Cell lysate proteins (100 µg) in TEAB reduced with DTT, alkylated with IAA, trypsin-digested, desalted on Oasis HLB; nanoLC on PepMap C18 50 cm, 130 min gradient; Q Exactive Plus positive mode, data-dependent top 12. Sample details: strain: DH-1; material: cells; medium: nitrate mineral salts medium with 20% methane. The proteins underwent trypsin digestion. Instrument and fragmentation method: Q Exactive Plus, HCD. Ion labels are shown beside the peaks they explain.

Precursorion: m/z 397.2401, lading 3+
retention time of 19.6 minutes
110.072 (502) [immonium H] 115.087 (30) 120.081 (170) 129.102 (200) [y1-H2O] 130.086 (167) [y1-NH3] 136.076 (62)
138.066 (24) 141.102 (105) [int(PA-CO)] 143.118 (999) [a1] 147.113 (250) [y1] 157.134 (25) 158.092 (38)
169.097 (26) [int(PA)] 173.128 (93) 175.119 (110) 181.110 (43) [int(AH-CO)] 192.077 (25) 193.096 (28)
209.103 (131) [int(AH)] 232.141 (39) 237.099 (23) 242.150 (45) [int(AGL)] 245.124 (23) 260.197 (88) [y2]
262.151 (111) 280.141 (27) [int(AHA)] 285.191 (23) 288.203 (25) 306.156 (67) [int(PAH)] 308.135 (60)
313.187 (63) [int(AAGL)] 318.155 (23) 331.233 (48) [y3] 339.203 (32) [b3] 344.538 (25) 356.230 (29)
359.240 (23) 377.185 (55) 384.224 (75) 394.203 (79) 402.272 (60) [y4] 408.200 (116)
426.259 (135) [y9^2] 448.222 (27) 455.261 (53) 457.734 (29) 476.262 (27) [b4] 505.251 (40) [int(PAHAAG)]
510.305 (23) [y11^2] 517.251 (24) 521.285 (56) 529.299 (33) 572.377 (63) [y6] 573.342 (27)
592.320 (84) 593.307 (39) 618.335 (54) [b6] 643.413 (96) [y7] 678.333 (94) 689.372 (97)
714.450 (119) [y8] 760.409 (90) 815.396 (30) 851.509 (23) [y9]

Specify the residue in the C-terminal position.
Lysine, written K.

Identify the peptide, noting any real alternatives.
{"[+57.0215]-IPAHAAGLAAIK": 0.90}

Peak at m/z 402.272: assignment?
m/z 402.272 represents y4, namely the last 4 residues (AAIK), charge 1+.

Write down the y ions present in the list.
y1, y2, y3, y4, y6, y7, y8, y9 and y11.